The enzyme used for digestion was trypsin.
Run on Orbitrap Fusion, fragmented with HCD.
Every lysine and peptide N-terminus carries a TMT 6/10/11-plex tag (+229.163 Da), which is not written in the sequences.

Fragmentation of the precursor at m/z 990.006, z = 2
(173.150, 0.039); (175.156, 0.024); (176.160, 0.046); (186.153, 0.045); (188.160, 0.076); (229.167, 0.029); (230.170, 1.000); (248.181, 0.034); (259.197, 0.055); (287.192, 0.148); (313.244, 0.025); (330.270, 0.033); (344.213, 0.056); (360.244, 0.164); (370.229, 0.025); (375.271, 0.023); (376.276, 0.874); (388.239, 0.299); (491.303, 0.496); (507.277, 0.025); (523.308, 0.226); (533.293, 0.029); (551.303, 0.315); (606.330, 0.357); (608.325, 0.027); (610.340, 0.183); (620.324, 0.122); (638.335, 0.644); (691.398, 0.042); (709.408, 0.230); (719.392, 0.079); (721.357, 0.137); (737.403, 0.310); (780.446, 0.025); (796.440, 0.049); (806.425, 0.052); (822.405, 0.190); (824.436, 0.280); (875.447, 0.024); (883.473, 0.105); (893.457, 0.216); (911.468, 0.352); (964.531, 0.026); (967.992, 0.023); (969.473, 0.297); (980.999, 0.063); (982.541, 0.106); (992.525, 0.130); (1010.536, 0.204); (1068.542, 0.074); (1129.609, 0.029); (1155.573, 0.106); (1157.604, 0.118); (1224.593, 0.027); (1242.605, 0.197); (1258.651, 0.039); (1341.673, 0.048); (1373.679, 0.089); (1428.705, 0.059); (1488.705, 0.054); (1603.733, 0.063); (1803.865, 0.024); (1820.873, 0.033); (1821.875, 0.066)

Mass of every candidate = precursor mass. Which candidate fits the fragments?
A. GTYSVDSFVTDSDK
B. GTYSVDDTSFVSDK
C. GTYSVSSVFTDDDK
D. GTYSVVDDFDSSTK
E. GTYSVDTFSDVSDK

C

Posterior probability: 0.99
Peak labels: whole tag 230.170; y1 376.276; b4 638.335; y2 491.303; y3 606.330; b7 911.468; b3 551.303; b5 737.403; b2 388.239; y6 969.473; b6 824.436; a5 709.408; a3 523.308; b7-18 893.457; b8 1010.536; y9 1242.605; y5 822.405; a4 610.340; a2 360.244; b1 287.192; y4 721.357; b8-18 992.525; b4-18 620.324; b9 1157.604; y8 1155.573; a8 982.541; a7 883.473; b11 1373.679; b5-18 719.392; y7 1068.542; b13 1603.733; prec-18^2+ 980.999; y11 1428.705; a1 259.197; b12 1488.705; b6-18 806.425; a6 796.440; y10 1341.673; b10 1258.651; a9 1129.609; b3-18 533.293; y9-18 1224.593; b2-18 370.229